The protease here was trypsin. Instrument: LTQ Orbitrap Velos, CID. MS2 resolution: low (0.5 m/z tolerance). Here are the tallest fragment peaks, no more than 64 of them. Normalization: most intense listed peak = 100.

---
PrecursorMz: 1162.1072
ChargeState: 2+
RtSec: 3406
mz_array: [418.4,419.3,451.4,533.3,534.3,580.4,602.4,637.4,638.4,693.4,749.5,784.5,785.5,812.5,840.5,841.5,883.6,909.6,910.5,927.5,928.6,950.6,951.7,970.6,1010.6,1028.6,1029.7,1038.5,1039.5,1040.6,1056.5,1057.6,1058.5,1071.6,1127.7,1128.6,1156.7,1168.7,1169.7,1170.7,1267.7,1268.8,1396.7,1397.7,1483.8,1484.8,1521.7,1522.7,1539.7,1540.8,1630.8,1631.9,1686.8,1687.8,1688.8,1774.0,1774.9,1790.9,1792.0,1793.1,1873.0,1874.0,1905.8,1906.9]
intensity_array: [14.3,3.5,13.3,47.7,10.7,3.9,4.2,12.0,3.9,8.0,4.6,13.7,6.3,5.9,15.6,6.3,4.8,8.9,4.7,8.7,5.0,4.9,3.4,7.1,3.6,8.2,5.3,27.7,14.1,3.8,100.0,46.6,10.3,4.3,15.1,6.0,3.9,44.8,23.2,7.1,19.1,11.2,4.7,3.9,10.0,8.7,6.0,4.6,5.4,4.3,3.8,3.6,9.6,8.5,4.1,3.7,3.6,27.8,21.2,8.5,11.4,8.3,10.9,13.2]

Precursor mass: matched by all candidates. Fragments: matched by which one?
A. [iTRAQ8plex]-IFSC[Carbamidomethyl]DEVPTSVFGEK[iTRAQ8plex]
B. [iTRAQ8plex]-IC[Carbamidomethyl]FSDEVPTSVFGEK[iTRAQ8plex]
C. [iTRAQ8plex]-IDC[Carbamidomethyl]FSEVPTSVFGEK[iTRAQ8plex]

C ([iTRAQ8plex]-IDC[Carbamidomethyl]FSEVPTSVFGEK[iTRAQ8plex]). Per candidate, the matched b and y ions number 18 for A, 18 for B and 23 for C.

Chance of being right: 99%
Fragment annotation: {"451.4": "y1", "580.4": "y2", "637.4": "y3", "784.5": "y4", "883.6": "y5", "970.6": "y6", "1071.6": "y7", "1168.7": "y8", "1267.7": "y9", "1396.7": "y10", "1483.8": "y11", "1630.8": "y12", "1790.9": "y13", "1905.8": "y14", "418.4": "b1", "533.3": "b2", "693.4": "b3", "840.5": "b4", "927.5": "b5", "1056.5": "b6", "1539.7": "b11", "1686.8": "b12", "1873.0": "b14", "1774.0": "y13-NH3", "909.6": "b5-H2O", "1038.5": "b6-H2O", "1521.7": "b11-H2O", "812.5": "a4", "1028.6": "a6", "1127.7": "a7", "419.3": "b1 iso1", "534.3": "b2 iso1", "638.4": "y3 iso1", "785.5": "y4 iso1", "841.5": "b4 iso1", "910.5": "b5-H2O iso1", "928.6": "b5 iso1", "1039.5": "b6-H2O iso1", "1057.6": "b6 iso1", "1169.7": "y8 iso1", "1268.8": "y9 iso1", "1397.7": "y10 iso1", "1484.8": "y11 iso1", "1522.7": "b11-H2O iso1", "1540.8": "b11 iso1", "1631.9": "y12 iso1", "1687.8": "b12 iso1", "1774.9": "y13-NH3 iso1", "1792.0": "y13 iso1", "1874.0": "b14 iso1", "1906.9": "y14 iso1"}